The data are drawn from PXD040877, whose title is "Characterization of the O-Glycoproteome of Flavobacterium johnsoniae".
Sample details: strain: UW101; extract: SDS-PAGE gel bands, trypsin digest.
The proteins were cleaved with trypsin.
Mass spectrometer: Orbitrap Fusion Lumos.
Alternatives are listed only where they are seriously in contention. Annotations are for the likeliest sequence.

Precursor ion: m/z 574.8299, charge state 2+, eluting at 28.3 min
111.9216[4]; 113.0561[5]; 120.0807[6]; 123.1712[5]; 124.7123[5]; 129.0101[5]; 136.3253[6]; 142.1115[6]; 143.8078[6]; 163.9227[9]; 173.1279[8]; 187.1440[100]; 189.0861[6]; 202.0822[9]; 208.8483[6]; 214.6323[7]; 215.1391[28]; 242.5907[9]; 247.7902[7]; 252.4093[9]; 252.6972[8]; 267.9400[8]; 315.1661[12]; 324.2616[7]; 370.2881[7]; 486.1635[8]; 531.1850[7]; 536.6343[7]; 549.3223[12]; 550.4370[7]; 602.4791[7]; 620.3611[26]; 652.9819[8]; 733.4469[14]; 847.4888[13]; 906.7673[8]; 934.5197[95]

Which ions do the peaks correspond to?
549.3223: y_5, 620.3611: y_6 +A, 733.4469: y_7 +L, 847.4888: y_8 +N, 934.5197: y_9 +S, 215.1391: b_2 +TL, 187.1440: a_2, 189.0861: internal-ST, 202.0822: internal-SN, 315.1661: internal-LSN

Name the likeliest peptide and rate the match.
#1 TLSNLASTTIK (confidence 0.99)

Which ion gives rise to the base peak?
The signal at m/z 187.1440 is annotated a_2: the first 2 residues (TL), charge 1+, minus CO.

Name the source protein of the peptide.
Uncharacterized protein (Fjoh_2059, A5FI83), residues 476 to 486.

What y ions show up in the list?
y5, y6, y7, y8 and y9.